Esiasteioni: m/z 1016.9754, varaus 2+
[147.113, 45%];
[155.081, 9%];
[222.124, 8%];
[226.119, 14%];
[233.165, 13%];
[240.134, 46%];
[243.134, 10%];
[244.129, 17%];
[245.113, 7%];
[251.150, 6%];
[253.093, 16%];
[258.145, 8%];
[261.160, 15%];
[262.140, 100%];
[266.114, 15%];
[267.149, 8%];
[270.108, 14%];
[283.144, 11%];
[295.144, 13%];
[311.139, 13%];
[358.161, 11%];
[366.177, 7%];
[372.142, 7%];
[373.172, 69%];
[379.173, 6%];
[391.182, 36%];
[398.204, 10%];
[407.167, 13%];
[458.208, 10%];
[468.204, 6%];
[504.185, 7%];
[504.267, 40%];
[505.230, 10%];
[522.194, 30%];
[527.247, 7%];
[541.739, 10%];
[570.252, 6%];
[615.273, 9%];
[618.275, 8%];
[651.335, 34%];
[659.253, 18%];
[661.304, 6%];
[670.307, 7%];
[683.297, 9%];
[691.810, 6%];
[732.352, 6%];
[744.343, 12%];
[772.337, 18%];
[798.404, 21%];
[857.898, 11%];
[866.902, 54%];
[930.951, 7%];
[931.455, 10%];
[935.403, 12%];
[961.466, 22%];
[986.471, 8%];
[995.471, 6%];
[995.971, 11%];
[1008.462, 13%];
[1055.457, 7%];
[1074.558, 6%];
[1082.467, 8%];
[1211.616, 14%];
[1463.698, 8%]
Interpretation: [Carbamyl]-EKPGDHDHIYFFLEDK
Certainty: more likely than not
Precursor neutral mass: 2031.936 Da
Peaks accounted for: 147.113: y1 +K, 262.140: y2 +D, 391.182: y3 +E, 504.267: y4 +L, 651.335: y5 +F, 798.404: y6 +F, 961.466: y7 +Y, 1074.558: y8 +I, 1211.616: y9 +H, 1463.698: y11 +HD, 732.352: y11^2+, 866.902: y14^2+ +PGD, 930.951: y15^2+ +K, 398.204: b3 +[Carbamyl]-EKP, 570.252: b5 +GD, 618.275: b10^2+, 691.810: b11^2+ +F, 244.129: y2-H2O, 245.113: y2-NH3, 373.172: y3-H2O, 857.898: y14-H2O^2+, 283.144: b2-H2O, 1055.457: b9-NH3, 683.297: b11-NH3^2+, 935.403: b15-NH3^2+, 1008.462: prec-NH3^2+, 155.081: internal PG, 233.165: internal FL-CO, 243.134: internal LE, 251.150: internal HI, 253.093: internal DH, 261.160: internal FL, 267.149: internal FF-CO, 270.108: internal PGD, 295.144: internal FF, 311.139: internal YF, 358.161: internal LED, 366.177: internal DHI, 407.167: internal PGDH, 458.208: internal YFF, 505.230: internal FLED, 522.194: internal PGDHD, 659.253: internal PGDHDH, 931.455: y15^2+ isotope

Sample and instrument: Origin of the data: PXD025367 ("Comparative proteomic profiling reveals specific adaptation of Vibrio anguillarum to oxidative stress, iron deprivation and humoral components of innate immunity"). Conditions of this sample: organism: Vibrio anguillarum. For digestion, trypsin was used. Spectra were acquired by HCD fragmentation; the instrument was Q Exactive.